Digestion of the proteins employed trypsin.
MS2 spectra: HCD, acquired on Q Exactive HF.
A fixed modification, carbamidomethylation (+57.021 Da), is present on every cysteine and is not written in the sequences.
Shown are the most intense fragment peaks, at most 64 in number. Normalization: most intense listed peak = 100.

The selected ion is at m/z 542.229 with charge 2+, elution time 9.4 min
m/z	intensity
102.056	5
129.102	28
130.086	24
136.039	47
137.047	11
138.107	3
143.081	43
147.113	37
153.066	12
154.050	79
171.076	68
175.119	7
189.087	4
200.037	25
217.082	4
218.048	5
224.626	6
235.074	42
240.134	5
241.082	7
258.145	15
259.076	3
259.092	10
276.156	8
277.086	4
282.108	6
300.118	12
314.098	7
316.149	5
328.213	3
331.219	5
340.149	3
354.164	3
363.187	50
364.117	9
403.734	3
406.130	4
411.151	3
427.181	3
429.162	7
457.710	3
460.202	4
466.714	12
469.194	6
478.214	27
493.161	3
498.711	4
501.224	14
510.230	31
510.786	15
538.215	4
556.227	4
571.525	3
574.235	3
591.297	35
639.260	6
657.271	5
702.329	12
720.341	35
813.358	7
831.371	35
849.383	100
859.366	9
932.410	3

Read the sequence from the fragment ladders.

Given a precursor m/z of 542.229 and a charge of 2+, the neutral mass equals 1082.443 Da.

Stepping through the y ions from the C-terminus, beginning from water plus a proton (19.018):
y1 147.113: +128.095 = K
y2 276.156: +129.043 = E
y3 363.187: +87.031 = S
y4 478.214: +115.027 = D
y5 591.297: +113.083 = L/I
y6 720.341: +129.044 = E
y7 849.383: +129.042 = E
MH+ minus the last y ion: 234.07 = a gap that could be M(+15.99) + S

b ions, from the N-terminus, starting at a proton (1.007):
b2 235.074: +234.067 = a gap that could be M(+15.99) + S
b3 364.117: +129.043 = E
b4 493.161: +129.044 = E

Result: <gap 234.067>EELDSEK, incomplete where a mass is shown. L = Leu or Ile.

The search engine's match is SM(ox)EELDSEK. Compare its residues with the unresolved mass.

234.067 = SM(ox) (calculated 234.067)
Total: 1082.444 Da calculated, 1082.443 Da from the precursor.

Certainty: near certain
Fragment assignments: y1 (147.11), y2 (276.16), y3 (363.19), y4 (478.21), y5 (591.30), y6 (720.34), y7 (849.38), y8^2+ (498.71), b2 (235.07), b3 (364.12), b4 (493.16), y1-H2O (129.10), y1-NH3 (130.09), y2-H2O (258.15), y4-H2O (460.20), y6-H2O (702.33), y7-H2O (831.37), y8-CH4SO^2+ (466.71), b2-CH4SO (171.08), b3-CH4SO (300.12), b4-CH4SO (429.16), b6-CH4SO (657.27), precursor-CH4SO^2+ (510.23), int SE-CO (189.09), int SE (217.08), int EE-H2O (241.08), int M(ox)E-H2O (259.08), int EE (259.09), int M(ox)E (277.09), int LDS (316.15), int M(ox)EE (406.13), imm. E (102.06)